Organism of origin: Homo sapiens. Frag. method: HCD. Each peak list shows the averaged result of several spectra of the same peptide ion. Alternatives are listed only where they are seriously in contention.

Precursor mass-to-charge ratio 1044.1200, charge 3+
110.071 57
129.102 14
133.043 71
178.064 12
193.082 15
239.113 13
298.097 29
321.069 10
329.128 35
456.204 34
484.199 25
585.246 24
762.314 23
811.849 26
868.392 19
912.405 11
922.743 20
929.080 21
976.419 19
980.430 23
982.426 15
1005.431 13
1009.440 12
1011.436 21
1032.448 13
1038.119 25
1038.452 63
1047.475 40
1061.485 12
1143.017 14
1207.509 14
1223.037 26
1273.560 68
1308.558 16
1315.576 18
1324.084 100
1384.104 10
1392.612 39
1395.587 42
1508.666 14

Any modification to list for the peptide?
Yes, the peptide has carbamidomethylation on C3, carbamidomethylation on C7, carbamidomethylation on C12, carbamidomethylation on C17, carbamidomethylation on C22 and carbamidomethylation on C23.

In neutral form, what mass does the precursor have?
Multiplying (m/z − 1.00728) by 3 gives a neutral mass of 3129.338 Da.

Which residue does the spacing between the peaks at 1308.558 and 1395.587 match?
The gap comes to 87.029. The residue that fits is serine (S), residue mass 87.032.

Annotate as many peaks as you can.
  1324.08 y22(2+)
  133.04 C(cam) immonium
  1273.56 y21(2+)
  1038.45 precursor-NH3(3+)
  110.07 H immonium
  1395.59 y12
  1047.48 y9
  1392.61 y23(2+)
  329.13 b3-H2O
  456.20 a4
  298.10 internal C(cam)H
  811.85 b13(2+)
  1223.04 y20(2+)
  484.20 b4
  1038.12 precursor-H2O(3+)
  585.25 b5
  762.31 b12(2+)
  868.39 b14(2+)
  1315.58 y22-NH3(2+)
  1308.56 y11
  193.08 y2
  1508.67 y13
  1207.51 y10
  1143.02 y19(2+)
  239.11 internal HT
  1061.49 y18(2+)
  321.07 internal C(cam)C(cam)
  1384.10 y23-NH3(2+)

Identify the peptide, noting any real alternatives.
1. VSC(cam)HTTC(cam)YRPTC(cam)VISTC(cam)PRPLC(cam)C(cam)ASS (high, 99%)

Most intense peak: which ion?
Identity of m/z 1324.084: y22(2+) - the last 22 residues (TTCYRPTCVISTCPRPLCCASS), charge 2+.

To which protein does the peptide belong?
Keratin-associated protein 4-5 (KRTAP4-5, Q9BYR2), residues 154 to 179; the same sequence is also encoded elsewhere (other genes: 3).

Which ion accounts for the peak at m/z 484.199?
Ion: b4. m/z: 484.199. Corresponds to the first 4 residues (VSCH), charge 1+.

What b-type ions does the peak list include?
b4, b5, b12, b13 and b14.